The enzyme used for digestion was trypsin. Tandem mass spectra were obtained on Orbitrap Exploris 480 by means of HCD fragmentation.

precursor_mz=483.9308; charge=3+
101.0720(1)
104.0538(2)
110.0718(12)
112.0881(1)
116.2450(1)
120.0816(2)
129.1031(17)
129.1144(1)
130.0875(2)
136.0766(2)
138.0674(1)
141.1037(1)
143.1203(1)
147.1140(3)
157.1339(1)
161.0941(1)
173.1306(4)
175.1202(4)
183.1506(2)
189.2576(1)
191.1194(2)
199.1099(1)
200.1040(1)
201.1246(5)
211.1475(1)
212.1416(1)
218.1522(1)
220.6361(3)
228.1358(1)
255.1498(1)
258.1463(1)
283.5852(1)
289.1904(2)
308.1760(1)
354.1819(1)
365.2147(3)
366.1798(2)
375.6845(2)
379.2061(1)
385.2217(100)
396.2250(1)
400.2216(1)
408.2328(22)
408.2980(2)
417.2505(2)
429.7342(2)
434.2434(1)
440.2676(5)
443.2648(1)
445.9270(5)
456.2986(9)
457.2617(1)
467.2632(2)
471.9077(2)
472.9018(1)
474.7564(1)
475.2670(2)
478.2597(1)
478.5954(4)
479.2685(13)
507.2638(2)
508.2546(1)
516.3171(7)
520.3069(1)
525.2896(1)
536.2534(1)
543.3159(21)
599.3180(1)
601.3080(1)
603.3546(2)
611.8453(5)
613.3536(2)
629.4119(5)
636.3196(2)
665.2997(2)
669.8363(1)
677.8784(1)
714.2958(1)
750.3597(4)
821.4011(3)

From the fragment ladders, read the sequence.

The precursor sits at m/z 483.9308 with charge 3+, so the neutral mass is 1448.771 Da.

The y series is read from the C-terminus and starts from water plus a proton (19.018):
y1 147.1140: +128.0962 = K
y2 218.1522: +71.0382 = A
y3 289.1904: +71.0382 = A
y4 417.2505: +128.0601 = Q
y5 516.3171: +99.0666 = V
y6 629.4119: +113.0948 = L/I
Remaining mass between the last y ion and MH+: 820.37 = a gap of unknown composition

Beginning at a proton (1.007), read the b ions from the N-terminus:
b(n) 308.1760: +307.1687 = a gap of unknown composition
b(n) 379.2061: +71.0301 = A
b(n) 508.2546: +129.0485 = E
b(n) 636.3196: +128.0650 = Q
b(n) 750.3597: +114.0401 = N
b(n) 821.4011: +71.0414 = A

These steps get as far as (307.1687 Da)AEQNALVQAAK, leaving the gaps open. Each L may be isoleucine.

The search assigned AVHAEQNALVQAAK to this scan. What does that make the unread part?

307.1687 = AVH (calculated 307.164)
Its calculated mass is 1448.774 Da, and the precursor gives 1448.771.

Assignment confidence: good
Fragment ions:
mz,ion
101.0720,immonium Q
110.0718,immonium H
129.1031,y1-H2O
130.0875,y1-NH3
143.1203,a2
147.1140,y1
201.1246,y2-NH3
218.1522,y2
289.1904,y3
308.1760,b3
375.6845,b7^2
379.2061,b4
400.2216,y4-NH3
417.2505,y4
478.2597,prec-NH3^3
508.2546,b5
516.3171,y5
629.4119,y6
636.3196,b6
750.3597,b7
821.4011,b8